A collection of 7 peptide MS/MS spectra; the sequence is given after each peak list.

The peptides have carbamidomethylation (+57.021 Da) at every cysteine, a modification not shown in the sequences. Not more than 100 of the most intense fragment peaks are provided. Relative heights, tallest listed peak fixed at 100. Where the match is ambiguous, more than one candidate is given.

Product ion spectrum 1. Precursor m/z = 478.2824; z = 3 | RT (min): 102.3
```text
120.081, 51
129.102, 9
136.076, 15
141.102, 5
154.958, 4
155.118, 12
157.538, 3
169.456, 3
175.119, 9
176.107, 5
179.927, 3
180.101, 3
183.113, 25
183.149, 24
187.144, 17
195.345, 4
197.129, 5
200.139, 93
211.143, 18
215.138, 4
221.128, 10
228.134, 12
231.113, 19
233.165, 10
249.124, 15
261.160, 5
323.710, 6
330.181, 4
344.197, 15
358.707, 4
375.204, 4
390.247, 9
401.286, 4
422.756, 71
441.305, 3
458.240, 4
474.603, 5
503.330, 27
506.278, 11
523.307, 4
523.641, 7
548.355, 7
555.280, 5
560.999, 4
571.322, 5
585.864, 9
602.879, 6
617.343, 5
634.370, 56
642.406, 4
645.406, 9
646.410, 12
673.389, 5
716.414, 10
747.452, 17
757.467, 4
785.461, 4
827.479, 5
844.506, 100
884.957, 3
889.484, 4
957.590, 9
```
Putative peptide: NLFTLPIMLSRK
How sure: 0.99
Calculated monoisotopic mass: 1431.8272 Da
Fragment assignments:
  120.081 imm(F)
  129.102 y1-18
  183.149 int. LP-28
  187.144 int. TL-28
  197.129 int. TL-18
  200.139 a2
  211.143 int. LP
  215.138 int. TL
  221.128 int. FT-28
  228.134 b2
  231.113 int. FT-18
  233.165 int. LF-28
  249.124 int. FT
  261.160 int. LF
  375.204 b3
  390.247 y3
  422.756 y7^2
  458.240 b4-18
  503.330 y4
  571.322 b5-18
  617.343 y5-17
  634.370 y5
  747.452 y6
  827.479 y7-17
  844.506 y7
  957.590 y8

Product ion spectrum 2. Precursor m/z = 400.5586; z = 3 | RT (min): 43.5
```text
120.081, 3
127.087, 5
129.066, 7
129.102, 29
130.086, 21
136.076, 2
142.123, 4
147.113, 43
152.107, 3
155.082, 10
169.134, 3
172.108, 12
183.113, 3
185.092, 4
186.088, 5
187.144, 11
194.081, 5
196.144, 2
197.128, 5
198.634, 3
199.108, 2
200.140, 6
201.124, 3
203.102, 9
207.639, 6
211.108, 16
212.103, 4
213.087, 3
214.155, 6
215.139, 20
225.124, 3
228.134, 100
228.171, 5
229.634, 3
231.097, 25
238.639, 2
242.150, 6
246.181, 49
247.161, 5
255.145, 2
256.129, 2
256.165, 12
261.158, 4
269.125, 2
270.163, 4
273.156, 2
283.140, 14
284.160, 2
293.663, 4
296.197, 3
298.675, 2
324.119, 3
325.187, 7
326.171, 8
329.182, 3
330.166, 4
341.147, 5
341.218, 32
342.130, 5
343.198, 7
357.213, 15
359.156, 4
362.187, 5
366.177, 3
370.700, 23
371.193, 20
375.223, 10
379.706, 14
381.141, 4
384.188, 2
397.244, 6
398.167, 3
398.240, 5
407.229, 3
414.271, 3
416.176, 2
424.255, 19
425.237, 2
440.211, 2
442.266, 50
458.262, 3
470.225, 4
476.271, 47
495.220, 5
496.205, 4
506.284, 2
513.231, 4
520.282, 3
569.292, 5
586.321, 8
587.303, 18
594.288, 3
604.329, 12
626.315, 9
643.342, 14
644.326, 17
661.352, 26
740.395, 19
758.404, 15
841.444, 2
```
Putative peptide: VQLTPGQTEVK
How sure: 0.99
Calculated monoisotopic mass: 1198.6558 Da
Fragment assignments:
  127.087 int. PG-28
  129.102 y1-18
  130.086 y1-17
  147.113 y1
  155.082 int. PG
  186.088 int. GQ
  187.144 int. LT-28
  197.128 int. LT-18
  199.108 int. TP
  200.140 a2
  203.102 int. TE-28
  211.108 b2-17
  213.087 int. TE-18
  214.155 int. QL-28
  215.139 int. LT
  228.134 b2
  228.171 y2-18
  229.634 y4-18^2
  231.097 int. TE
  238.639 y4^2
  242.150 int. QL
  246.181 y2
  256.129 int. TPG
  283.140 int. PGQ
  293.663 y5-18^2
  325.187 int. QLT-18
  330.166 int. TEV
  341.147 int. QTE-18
  341.218 b3
  343.198 int. QLT
  357.213 y3-18
  359.156 int. QTE
  370.700 y7-18^2
  371.193 y7-17^2
  375.223 y3
  379.706 y7^2
  384.188 int. TPGQ
  414.271 a4
  416.176 int. GQTE
  424.255 b4-18
  425.237 b4-17
  442.266 b4
  458.262 y4-18
  476.271 y4
  513.231 int. PGQTE
  586.321 y5-18
  587.303 y5-17
  604.329 y5
  643.342 y6-18
  644.326 y6-17
  661.352 y6
  740.395 y7-18
  758.404 y7
  841.444 y8-18

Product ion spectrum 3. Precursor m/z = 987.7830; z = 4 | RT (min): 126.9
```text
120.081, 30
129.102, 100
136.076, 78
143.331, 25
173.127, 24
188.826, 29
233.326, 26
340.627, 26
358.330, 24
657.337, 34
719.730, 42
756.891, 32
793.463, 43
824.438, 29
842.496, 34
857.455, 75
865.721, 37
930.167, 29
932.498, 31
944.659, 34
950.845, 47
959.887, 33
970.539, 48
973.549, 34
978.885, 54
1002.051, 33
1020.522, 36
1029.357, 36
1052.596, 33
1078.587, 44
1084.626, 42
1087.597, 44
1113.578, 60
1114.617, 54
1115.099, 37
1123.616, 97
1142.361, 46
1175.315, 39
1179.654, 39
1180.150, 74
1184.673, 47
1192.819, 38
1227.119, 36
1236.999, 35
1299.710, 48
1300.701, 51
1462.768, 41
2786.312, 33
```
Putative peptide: KLLEEQGIFLRASVVTASSGSALQYDTLISLMEHLK
How sure: 0.90
Calculated monoisotopic mass: 3947.1078 Da
Fragment assignments:
  120.081 imm(F)
  129.102 y1-18
  136.076 imm(Y)
  657.337 y5
  842.496 b15^2
  857.455 y7
  970.539 y8
  1078.587 b21-18^2
  1087.597 b21^2
  1114.617 b22-17^2
  1179.654 b23^2
  1180.150 b23^2 M+1
  1184.673 y10
  1299.710 y11
  1462.768 y12

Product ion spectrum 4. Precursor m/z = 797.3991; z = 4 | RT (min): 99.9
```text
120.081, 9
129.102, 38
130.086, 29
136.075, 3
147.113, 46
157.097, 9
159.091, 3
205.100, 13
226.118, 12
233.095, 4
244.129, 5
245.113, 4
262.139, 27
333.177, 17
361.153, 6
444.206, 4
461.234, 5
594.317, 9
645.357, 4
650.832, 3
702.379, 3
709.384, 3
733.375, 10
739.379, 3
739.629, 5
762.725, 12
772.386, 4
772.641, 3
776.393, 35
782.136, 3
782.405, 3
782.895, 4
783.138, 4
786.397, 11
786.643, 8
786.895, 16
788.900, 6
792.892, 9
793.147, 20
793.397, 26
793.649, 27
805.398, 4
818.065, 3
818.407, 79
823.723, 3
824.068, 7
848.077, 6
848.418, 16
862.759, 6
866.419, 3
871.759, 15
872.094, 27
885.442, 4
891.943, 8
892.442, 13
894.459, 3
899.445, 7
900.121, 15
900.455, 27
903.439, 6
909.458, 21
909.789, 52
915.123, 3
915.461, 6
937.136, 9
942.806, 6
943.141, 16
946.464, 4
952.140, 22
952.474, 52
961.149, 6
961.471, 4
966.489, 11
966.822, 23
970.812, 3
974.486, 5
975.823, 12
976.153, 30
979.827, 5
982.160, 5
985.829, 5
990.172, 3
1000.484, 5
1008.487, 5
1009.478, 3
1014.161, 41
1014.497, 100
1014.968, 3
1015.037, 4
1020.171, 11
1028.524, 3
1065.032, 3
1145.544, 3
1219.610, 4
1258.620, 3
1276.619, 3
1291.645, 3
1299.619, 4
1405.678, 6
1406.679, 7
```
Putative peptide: TMQLNLSRSRWFDFPFTREEALQADK
How sure: 0.90
Calculated monoisotopic mass: 3185.5717 Da
Fragment assignments:
  120.081 imm(F)
  129.102 y1-18
  130.086 y1-17
  147.113 y1
  159.091 imm(W)
  205.100 a2
  233.095 b2
  244.129 y2-18
  245.113 y2-17
  262.139 y2
  333.177 y3
  361.153 b3
  444.206 y4-17
  461.234 y4
  594.317 b10^2
  645.357 y6
  739.379 y24^4
  739.629 y24^4 M+1
  776.393 y13^2
  792.892 p-18^4
  793.147 p-17^4
  793.397 p-17^4 M+1
  793.649 p-17^4 M+2
  818.407 b13^2
  848.077 b20^3
  848.418 b20^3 M+1
  871.759 b21^3
  872.094 b21^3 M+1
  891.943 b14^2
  892.442 b14^2 M+1
  903.439 y8
  909.458 b22^3
  909.789 b22^3 M+1
  942.806 y23^3
  943.141 y23^3 M+1
  952.140 b23^3
  952.474 b23^3 M+1
  975.823 b24^3
  976.153 b24^3 M+1
  1000.484 y16^2
  1014.161 b25^3
  1014.497 b9-17
  1291.645 y21-17^2

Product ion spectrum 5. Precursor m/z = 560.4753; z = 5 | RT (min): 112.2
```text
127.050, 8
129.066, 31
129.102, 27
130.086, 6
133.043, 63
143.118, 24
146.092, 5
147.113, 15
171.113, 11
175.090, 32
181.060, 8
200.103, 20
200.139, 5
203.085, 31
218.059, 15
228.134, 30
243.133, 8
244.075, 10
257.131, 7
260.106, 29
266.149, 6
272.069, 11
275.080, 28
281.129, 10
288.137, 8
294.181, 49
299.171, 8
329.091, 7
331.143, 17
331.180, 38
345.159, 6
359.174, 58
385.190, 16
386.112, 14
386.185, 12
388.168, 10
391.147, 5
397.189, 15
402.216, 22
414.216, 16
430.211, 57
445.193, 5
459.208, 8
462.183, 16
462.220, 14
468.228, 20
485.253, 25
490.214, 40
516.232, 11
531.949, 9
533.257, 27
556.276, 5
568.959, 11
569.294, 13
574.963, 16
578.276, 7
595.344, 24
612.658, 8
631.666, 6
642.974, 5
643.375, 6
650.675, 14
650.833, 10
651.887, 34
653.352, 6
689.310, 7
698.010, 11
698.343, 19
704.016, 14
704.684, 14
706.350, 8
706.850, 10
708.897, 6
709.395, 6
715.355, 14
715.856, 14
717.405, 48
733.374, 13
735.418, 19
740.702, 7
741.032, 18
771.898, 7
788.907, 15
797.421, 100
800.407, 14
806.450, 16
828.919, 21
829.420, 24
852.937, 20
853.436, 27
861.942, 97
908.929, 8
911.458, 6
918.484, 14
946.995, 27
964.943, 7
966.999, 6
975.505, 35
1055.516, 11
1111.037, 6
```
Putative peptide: MAGVMAQCGGLECMLNRLAGIRDFK
How sure: 0.99
Calculated monoisotopic mass: 2797.3318 Da
Fragment assignments:
  129.066 int. AG
  129.102 y1-18
  130.086 y1-17
  133.043 imm(C(cam))
  143.118 int. GL-28
  147.113 y1
  171.113 int. GL
  175.090 a2
  200.103 int. AQ
  200.139 int. LN-28
  203.085 b2
  218.059 int. CG
  228.134 int. LN
  243.133 int. LE
  260.106 b3
  275.080 int. CGG
  288.137 int. GVM
  294.181 y2
  331.143 int. MAQ
  331.180 a4
  359.174 b4
  388.168 int. CGGL
  430.211 int. VMAQ
  462.220 a5
  490.214 b5
  531.949 y13^3
  574.963 y14^3
  595.344 y10^2
  612.658 y15^3
  631.666 y16^3
  643.375 y11-17^2
  650.675 y17^3
  651.887 y11^2
  689.310 b7
  704.016 y18^3
  708.897 y12-17^2
  709.395 y12-17^2 M+1
  717.405 y12^2
  735.418 y6
  788.907 y13-17^2
  797.421 y13^2
  806.450 y7
  852.937 y14-18^2
  853.436 y14-17^2
  861.942 y14^2
  918.484 y15^2
  946.995 y16^2
  966.999 y17-17^2
  975.505 y17^2
  1055.516 y18^2
  1111.037 y19-17^2

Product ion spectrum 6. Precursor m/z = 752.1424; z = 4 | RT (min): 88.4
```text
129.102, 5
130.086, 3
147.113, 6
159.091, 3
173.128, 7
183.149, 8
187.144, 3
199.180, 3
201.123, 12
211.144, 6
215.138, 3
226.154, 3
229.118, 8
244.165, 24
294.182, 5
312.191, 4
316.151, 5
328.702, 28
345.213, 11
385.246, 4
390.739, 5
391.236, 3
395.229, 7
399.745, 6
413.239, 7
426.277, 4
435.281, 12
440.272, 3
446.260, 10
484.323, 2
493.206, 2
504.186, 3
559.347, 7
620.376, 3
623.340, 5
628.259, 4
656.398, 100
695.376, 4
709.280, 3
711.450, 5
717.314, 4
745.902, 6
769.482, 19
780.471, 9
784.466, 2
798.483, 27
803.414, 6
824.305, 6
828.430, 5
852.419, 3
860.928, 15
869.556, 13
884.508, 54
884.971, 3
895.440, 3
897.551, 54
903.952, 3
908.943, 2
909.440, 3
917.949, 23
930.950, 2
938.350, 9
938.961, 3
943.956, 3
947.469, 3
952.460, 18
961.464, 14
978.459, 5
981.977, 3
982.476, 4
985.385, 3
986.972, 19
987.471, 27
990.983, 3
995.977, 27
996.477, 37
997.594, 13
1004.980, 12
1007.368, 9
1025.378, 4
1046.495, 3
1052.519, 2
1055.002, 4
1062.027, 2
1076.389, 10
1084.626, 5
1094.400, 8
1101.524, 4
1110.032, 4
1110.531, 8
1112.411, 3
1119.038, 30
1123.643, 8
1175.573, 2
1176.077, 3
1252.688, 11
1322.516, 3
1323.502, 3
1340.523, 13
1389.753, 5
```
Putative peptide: ITLRLNSVPEEHTDDNSSIDLPLTTPK
How sure: 0.99
Calculated monoisotopic mass: 3004.5353 Da
Fragment assignments:
  129.102 y1-18
  130.086 y1-17
  147.113 y1
  173.128 int. SI-28
  183.149 int. LP-28
  187.144 a2
  201.123 int. SI
  211.144 int. LP
  215.138 b2
  226.154 y2-18
  229.118 int. ID
  244.165 y2
  294.182 int. PLT-18
  312.191 int. PLT
  316.151 int. SID
  328.702 y6^2
  345.213 y3
  385.246 y7^2
  390.739 b7-18^2
  391.236 b7-17^2
  399.745 b7^2
  413.239 int. PLTT
  440.272 b8-18^2
  446.260 y4
  484.323 b4
  493.206 int. PEEH
  559.347 y5
  656.398 y6
  695.376 b12^2
  709.280 int. PEEHTD
  711.450 b6
  745.902 b13^2
  769.482 y7
  780.471 b7-18
  798.483 b7
  803.414 b14^2
  852.419 b15-17^2
  860.928 b15^2
  869.556 a8
  884.508 y8
  897.551 b8
  908.943 b16-18^2
  909.440 b16-17^2
  917.949 b16^2
  952.460 b17-18^2
  961.464 b17^2
  995.977 b18-18^2
  996.477 b18-17^2
  997.594 y9
  1004.980 b18^2
  1046.495 y19-17^2
  1052.519 b19-18^2
  1055.002 y19^2
  1084.626 y10
  1110.032 b20-18^2
  1110.531 b20-17^2
  1119.038 b20^2
  1123.643 b10
  1175.573 b21^2
  1176.077 b21^2 M+1
  1252.688 b11
  1389.753 b12

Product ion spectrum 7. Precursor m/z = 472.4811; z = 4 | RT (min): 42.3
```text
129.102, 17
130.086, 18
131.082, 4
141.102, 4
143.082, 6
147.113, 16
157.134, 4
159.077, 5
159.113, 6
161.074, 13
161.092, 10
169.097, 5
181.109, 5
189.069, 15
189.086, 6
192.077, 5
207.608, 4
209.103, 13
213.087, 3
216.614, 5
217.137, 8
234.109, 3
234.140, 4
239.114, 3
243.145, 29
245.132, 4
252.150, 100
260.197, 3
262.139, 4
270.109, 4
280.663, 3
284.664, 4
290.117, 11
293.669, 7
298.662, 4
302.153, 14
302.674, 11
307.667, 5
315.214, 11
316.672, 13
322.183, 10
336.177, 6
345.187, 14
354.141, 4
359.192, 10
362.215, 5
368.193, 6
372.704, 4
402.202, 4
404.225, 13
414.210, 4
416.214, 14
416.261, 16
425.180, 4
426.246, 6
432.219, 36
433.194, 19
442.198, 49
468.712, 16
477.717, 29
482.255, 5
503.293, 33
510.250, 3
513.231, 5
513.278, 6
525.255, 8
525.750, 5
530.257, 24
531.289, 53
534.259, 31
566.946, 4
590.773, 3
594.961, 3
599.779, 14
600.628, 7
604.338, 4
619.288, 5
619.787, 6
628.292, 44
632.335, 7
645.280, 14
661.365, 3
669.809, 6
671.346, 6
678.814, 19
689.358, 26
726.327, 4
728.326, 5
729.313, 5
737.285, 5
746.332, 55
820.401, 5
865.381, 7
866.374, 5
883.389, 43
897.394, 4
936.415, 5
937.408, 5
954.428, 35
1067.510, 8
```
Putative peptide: STRSVTGMLAHTDNGPDK
How sure: 0.99
Calculated monoisotopic mass: 1885.8952 Da
Fragment assignments:
  129.102 y1-18
  130.086 y1-17
  131.082 int. TG-28
  147.113 y1
  159.077 int. TG
  161.074 int. GM-28
  161.092 a2
  181.109 int. AH-28
  189.069 int. GM
  189.086 b2
  207.608 b4-18^2
  209.103 int. AH
  213.087 int. PD
  216.614 b4^2
  217.137 int. ML-28
  239.114 int. HT
  245.132 int. ML
  262.139 y2
  270.109 int. GPD
  290.117 int. TGM
  302.153 int. GML
  307.667 b6-18^2
  316.672 b6^2
  336.177 b7-18^2
  345.187 b3
  354.141 int. HTD
  359.192 y3
  404.225 a4
  414.210 b4-18
  416.214 y4
  425.180 int. AHTD
  432.219 b4
  433.194 y8-18^2
  442.198 y8^2
  468.712 y9-18^2
  477.717 y9^2
  503.293 a5
  513.231 y5-17
  513.278 b5-18
  525.255 y10-18^2
  525.750 y10-17^2
  530.257 y5
  531.289 b5
  534.259 y10^2
  566.946 y16^3
  590.773 y11-18^2
  599.779 y11^2
  600.628 y17^3
  604.338 a6
  619.288 y12-18^2
  619.787 y12-18^2 M+1
  628.292 y12^2
  632.335 b6
  645.280 y6
  661.365 a7
  669.809 y13-18^2
  671.346 b7-18
  678.814 y13^2
  689.358 b7
  728.326 y7-18
  746.332 y7
  820.401 b8
  865.381 y8-18
  883.389 y8
  936.415 y9-18
  937.408 y9-17
  954.428 y9
  1067.510 y10

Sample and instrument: Cleavage enzyme: trypsin. Instrument: Orbitrap Exploris 480 (fragmentation by HCD).